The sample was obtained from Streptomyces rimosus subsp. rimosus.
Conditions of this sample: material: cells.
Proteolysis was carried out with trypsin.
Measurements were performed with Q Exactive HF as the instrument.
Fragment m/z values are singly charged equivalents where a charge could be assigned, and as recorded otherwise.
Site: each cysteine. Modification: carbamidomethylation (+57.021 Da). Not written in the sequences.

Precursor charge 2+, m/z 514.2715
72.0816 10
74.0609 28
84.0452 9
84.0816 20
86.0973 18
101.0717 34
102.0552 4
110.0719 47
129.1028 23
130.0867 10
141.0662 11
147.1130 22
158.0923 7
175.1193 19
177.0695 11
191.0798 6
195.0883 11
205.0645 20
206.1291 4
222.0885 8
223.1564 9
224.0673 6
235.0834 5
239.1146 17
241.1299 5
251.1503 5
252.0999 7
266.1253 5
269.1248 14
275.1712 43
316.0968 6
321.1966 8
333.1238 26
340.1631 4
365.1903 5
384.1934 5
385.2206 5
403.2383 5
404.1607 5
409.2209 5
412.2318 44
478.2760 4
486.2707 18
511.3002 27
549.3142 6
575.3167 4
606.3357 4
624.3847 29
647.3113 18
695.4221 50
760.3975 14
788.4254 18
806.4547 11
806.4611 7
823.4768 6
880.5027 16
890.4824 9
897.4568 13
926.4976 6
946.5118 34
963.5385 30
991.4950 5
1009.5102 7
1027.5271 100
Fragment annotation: y(1)+ +K = 147.11 | y(3)+ +GA = 275.17 | y(4)+ +H = 412.23 | y(5)+ +V = 511.30 | y(6)+ +L = 624.38 | y(7)+ +A = 695.42 | y(8)+ +Q = 823.48 | y(9)+ +G = 880.50 | b(2)+ +M(ox)G = 205.06 | b(3)+ +Q = 333.12 | b(4)+ +A = 404.16 | y(1)-H2O+ = 129.10 | y(1)-NH3+ = 130.09 | y(8)-NH3+ = 806.45 | b(2)-CH4SO+ = 141.07 | b(3)-CH4SO+ = 269.12 | b(3)-NH3+ = 316.10 | b(4)-CH4SO+ = 340.16 | a(2)+ = 177.07 | internal-HG = 195.09 | internal-HGA = 266.13 | imm(V) = 72.08 | imm(Q-NH3) = 84.05 | imm(K-NH3) = 84.08 | imm(L/I) = 86.10 | imm(Q) = 101.07 | imm(H) = 110.07
ID: M(ox)GQALVHGAK [0.99]
Modifications: oxidation on M1; Error: +0.4 ppm; Matched intensity: 53%; Bonds covered: 8 of 9; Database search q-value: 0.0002; Protein: Threonine synthase (thrC2, A0ABY3YYI6); Order taken from the database: G8-A9